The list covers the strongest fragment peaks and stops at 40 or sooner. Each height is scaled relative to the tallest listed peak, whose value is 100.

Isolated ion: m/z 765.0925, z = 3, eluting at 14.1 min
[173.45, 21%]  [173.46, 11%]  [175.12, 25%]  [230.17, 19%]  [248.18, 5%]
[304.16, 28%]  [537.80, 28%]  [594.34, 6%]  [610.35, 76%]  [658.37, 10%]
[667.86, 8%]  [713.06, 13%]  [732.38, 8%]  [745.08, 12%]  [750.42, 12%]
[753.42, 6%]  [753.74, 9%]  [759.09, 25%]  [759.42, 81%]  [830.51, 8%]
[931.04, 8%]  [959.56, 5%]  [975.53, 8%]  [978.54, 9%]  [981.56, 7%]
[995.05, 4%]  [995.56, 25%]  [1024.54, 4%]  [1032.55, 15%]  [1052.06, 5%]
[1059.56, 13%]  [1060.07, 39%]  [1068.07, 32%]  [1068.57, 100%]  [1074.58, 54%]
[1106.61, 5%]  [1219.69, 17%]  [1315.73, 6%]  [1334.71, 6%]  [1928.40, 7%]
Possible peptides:
  (tmt)-NK(tmt)EEDLQSTK(tmt)EER 99%
Error: +1.2 ppm
Bonds covered: 9 of 12
Source protein: Endoplasmic reticulum lectin 1 (ERLEC1, Q96DZ1)
Protein positions: 291-303
Taxon: Homo sapiens
Order not fixed by the main ion series: K2-E3, S8-K10
Marked peaks:
* 175.12 = y1
* 230.17 = intact tag
* 304.16 = y2
* 537.80 = b5 2+
* 594.34 = b6 2+
* 610.35 = y8 2+
* 658.37 = b7 2+
* 667.86 = y9 2+
* 732.38 = y10 2+
* 759.09 = p-H2O 3+
* 759.42 = p-NH3 3+
* 830.51 = b3
* 931.04 = b10 2+
* 959.56 = b4
* 975.53 = y12 2+
* 978.54 = y6
* 995.56 = b11 2+
* 1060.07 = b12 2+
* 1074.58 = b5
* 1106.61 = y7
* 1219.69 = y8
* 1315.73 = b7
* 1334.71 = y9

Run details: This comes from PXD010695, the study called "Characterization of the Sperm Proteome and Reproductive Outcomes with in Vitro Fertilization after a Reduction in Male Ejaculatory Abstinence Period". The sample derives from Homo sapiens. Recorded for this sample: material: sperm from semen; clinical group: normal. Proteolysis was carried out with trypsin. Peptides were fragmented with HCD and the spectra were recorded on Orbitrap Fusion.